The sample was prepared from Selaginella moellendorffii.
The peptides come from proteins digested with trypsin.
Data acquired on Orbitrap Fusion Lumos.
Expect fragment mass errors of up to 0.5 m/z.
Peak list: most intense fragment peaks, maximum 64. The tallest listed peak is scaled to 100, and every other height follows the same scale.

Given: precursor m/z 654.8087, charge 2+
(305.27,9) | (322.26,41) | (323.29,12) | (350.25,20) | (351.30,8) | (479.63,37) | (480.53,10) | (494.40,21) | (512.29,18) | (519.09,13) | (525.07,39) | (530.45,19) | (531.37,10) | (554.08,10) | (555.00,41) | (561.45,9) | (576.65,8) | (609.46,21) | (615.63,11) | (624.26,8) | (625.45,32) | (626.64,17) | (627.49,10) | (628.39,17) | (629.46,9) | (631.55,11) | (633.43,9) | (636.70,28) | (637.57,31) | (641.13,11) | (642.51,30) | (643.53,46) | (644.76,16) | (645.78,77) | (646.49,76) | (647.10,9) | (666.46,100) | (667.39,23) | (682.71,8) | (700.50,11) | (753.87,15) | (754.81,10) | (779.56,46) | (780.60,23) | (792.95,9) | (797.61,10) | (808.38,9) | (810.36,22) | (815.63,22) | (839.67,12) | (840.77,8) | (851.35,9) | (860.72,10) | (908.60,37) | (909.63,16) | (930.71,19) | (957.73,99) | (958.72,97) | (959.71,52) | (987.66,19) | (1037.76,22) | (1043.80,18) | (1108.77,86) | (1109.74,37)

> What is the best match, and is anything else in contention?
{"TVAEEIGDGDFR": "99%"}

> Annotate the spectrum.
y2: 322.26
y4: 494.40
b5: 530.45
y10++: 555.00
y5: 609.46
b6-H2O: 625.45
b6-H2O 13C: 626.64
b6: 643.53
precursor-H2O++: 645.78
y6: 666.46
y6 13C: 667.39
b7-H2O: 682.71
b7: 700.50
y7: 779.56
y7 13C: 780.60
b8-H2O: 797.61
b8: 815.63
y8: 908.60
y8 13C: 909.63
b10: 987.66
y9: 1037.76
y10: 1108.77
y10 13C: 1109.74